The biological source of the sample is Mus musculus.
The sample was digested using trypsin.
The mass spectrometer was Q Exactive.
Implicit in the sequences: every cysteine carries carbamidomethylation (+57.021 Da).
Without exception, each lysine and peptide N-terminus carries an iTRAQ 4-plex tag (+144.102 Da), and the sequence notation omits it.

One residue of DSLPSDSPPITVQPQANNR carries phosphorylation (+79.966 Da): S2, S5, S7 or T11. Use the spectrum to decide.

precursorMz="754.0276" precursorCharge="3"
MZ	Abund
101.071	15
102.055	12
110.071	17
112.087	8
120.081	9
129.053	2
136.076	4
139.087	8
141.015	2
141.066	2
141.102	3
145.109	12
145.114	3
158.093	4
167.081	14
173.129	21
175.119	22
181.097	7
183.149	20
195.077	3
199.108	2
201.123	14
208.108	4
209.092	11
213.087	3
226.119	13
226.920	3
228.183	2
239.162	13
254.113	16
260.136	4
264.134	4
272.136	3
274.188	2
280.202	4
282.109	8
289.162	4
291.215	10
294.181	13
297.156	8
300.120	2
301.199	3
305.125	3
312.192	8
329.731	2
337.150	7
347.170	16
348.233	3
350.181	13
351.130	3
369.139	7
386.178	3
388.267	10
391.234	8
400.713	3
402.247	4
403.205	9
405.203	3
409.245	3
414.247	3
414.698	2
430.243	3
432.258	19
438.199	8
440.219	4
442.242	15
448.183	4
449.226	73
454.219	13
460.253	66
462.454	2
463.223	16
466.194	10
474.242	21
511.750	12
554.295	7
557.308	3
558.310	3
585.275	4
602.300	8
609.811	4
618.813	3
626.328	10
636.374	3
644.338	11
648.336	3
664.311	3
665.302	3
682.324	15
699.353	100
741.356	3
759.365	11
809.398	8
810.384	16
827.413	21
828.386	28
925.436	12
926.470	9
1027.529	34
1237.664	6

Ion(s) b5 at 644.338 and b6 at 759.365: match for S7, no match for S5. The ions y9 at 1027.529 and y11 at 1237.664 fit S7 and not T11. It is S7, and not S2, that fits b2 at 347.170, b3 at 460.253 and b6 at 759.365. Answer: S7 (DSLPSDS(+79.97)PPITVQPQANNR).

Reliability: very strong, 99%
Annotation:
  101.071 imm Q
  112.087 imm R-NH3
  145.109 whole tag
  158.093 y1-NH3
  173.129 int(SL-CO)
  175.119 y1
  201.123 int(SL)
  226.119 int(QP)
  260.136 b1
  272.136 y2-NH3
  282.109 int(PSD-H2O)
  289.162 y2
  294.181 int(PIT-H2O)
  297.156 int(PQA)
  300.120 int(PSD)
  312.192 int(PIT)
  347.170 b2
  350.181 y6^2+
  386.178 y3-NH3
  403.205 y3
  409.245 int(PPIT)
  432.258 a3
  442.242 b3-H2O
  460.253 b3
  474.242 y4
  557.308 b4
  585.275 y5-NH3
  602.300 y5
  626.328 b5-H2O
  636.374 int(PPITVQ)
  644.338 b5
  682.324 y6-NH3
  699.353 y6
  741.356 b6-H2O
  759.365 b6
  810.384 y7-NH3
  827.413 y7
  828.386 b7-H3PO4
  925.436 b8-H3PO4
  1027.529 y9
  1237.664 y11